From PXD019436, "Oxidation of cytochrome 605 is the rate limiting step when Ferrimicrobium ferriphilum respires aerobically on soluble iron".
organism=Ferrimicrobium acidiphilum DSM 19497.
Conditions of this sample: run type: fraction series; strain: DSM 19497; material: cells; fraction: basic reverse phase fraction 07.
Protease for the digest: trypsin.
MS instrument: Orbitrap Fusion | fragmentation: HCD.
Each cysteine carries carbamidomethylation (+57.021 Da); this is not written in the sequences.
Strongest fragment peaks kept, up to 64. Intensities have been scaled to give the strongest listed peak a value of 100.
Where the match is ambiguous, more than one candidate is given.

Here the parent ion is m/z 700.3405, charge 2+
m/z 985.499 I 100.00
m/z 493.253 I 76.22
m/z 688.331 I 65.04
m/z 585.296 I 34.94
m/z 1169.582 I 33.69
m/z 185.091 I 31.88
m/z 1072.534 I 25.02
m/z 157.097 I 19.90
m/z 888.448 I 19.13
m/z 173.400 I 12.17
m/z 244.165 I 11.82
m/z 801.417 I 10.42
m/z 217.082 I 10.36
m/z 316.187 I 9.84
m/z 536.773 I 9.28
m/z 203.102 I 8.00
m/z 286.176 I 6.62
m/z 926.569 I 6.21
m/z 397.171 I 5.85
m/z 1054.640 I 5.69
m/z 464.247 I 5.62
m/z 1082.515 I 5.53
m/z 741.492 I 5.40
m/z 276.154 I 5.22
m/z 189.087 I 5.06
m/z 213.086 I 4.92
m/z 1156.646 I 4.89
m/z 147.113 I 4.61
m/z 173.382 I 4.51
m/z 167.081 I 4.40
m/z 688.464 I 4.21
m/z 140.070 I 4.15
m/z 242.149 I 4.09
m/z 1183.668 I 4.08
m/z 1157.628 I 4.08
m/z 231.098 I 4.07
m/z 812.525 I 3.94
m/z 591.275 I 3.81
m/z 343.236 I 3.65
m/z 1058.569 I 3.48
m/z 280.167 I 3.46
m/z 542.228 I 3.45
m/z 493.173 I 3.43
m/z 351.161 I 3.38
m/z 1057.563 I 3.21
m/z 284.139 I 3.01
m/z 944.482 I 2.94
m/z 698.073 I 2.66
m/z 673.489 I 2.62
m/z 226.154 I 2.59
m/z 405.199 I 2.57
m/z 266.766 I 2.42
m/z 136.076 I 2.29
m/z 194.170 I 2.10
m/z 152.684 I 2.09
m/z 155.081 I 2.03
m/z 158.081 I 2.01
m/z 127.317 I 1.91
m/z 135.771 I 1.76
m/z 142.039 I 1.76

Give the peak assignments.
147.113 (y1 +K), 276.154 (y2 +E), 405.199 (y3 +Q(+0.98)), 591.275 (y4 +W), 688.331 (y5 +P), 801.417 (y6 +L), 888.448 (y7 +S), 985.499 (y8 +P), 493.253 (y8^2+), 1072.534 (y9 +S), 536.773 (y9^2+), 1169.582 (y10 +P), 585.296 (y10^2+), 231.098 (b2 +ET), 213.086 (b2-18), 397.171 (b4-18), 203.102 (a2), 157.097 (internal-PS-28), 167.081 (internal-PS-18), 185.091 (internal-PS), 284.139 (internal-PW), 542.228 (internal-PWQ(+0.98)E)

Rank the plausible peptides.
ETPSPSLPWQ(+0.98)EK [0.99]

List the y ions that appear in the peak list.
y1, y2, y3, y4, y5, y6, y7, y8, y9 and y10.

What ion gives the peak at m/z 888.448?
The ion observed at m/z 888.448 is y7. It represents the last 7 residues (SLPWQEK), charge 1+.